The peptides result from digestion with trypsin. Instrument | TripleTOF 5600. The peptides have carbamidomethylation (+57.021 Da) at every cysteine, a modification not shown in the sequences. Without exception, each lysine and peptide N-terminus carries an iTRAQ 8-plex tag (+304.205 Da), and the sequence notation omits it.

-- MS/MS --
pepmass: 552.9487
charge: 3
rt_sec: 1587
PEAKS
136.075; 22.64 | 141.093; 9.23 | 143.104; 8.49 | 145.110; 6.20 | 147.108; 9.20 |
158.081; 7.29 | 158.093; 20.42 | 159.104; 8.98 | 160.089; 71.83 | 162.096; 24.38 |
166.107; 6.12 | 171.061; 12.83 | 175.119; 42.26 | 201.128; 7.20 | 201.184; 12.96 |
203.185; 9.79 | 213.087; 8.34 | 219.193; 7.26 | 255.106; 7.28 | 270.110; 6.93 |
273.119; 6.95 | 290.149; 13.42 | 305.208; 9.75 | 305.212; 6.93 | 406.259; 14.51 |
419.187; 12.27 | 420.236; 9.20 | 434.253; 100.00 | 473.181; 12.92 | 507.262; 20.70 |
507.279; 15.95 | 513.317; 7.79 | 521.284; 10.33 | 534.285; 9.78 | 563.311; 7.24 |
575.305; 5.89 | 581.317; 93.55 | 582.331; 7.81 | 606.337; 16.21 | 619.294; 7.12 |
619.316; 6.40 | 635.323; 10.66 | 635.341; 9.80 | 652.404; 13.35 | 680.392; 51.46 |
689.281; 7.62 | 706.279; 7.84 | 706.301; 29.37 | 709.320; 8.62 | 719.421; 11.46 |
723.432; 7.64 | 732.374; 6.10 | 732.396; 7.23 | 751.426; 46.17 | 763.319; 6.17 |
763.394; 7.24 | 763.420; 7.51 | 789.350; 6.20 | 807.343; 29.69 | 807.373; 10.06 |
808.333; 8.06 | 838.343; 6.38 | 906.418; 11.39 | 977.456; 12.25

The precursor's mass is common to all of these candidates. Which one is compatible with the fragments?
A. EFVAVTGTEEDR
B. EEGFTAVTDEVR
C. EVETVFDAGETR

Answer: A
Ion matches (b and y): 11 for A, 3 for B and 3 for C.

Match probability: 99%
Explained peaks: 158.093 (y1-NH3), 175.119 (y1), 273.119 (y2-NH3), 290.149 (y2), 305.212 (tag ion), 406.259 (a1), 419.187 (y3), 434.253 (b1), 563.311 (b2-H2O), 581.317 (b2), 652.404 (a3), 680.392 (b3), 689.281 (y6-NH3), 706.301 (y6), 723.432 (a4), 751.426 (b4), 789.350 (y7-H2O), 807.343 (y7), 906.418 (y8), 977.456 (y9)